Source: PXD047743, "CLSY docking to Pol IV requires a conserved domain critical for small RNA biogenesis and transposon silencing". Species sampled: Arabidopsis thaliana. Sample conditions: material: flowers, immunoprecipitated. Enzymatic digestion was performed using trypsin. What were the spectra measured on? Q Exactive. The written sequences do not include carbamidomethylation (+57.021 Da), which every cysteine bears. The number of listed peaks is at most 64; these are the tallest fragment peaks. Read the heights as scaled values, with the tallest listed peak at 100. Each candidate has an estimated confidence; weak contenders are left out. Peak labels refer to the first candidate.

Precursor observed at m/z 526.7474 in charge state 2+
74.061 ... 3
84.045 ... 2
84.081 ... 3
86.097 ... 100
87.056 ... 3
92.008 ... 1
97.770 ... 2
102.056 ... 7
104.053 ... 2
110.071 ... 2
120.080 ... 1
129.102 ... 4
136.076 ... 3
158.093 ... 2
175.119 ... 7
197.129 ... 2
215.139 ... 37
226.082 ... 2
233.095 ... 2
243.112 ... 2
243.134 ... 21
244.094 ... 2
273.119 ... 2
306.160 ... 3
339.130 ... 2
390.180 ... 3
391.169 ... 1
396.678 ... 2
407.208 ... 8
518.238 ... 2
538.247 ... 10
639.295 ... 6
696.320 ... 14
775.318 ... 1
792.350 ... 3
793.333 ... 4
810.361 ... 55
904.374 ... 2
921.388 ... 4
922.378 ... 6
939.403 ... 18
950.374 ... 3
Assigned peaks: imm L/I = 86.097 | y7 = 810.361 | a2 = 215.139 | b2 = 243.134 | y8 = 939.403 | y6 = 696.320 | y4 = 538.247 | y3 = 407.208 | y1 = 175.119 | imm E = 102.056 | y5 = 639.295 | y8-NH3 = 922.378 | y8-H2O = 921.388 | y7-NH3 = 793.333 | imm N = 87.056 | y2 = 306.160 | y7-H2O = 792.350 | imm T = 74.061 | y3-NH3 = 390.180 | int. EN-H2O = 226.082 | int. TM = 233.095 | y7-H2O++ = 396.678 | imm E-H2O = 84.045 | int. NGT = 273.119 | parent-NH3++ = 518.238 | imm M = 104.053 | y1-NH3 = 158.093 | int. EN = 244.094
Best candidate: IENGTMTMR
P(correct): 0.99
Competing matches: n/a
Monoisotopic mass: 1051.4791 Da
Precursor mass error: +1.1 ppm
Share of listed intensity explained: 92%
Backbone bonds with an ion: 8 of 8
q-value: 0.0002
Observed mass: 1051.480 Da
Residues the ladder does not order: none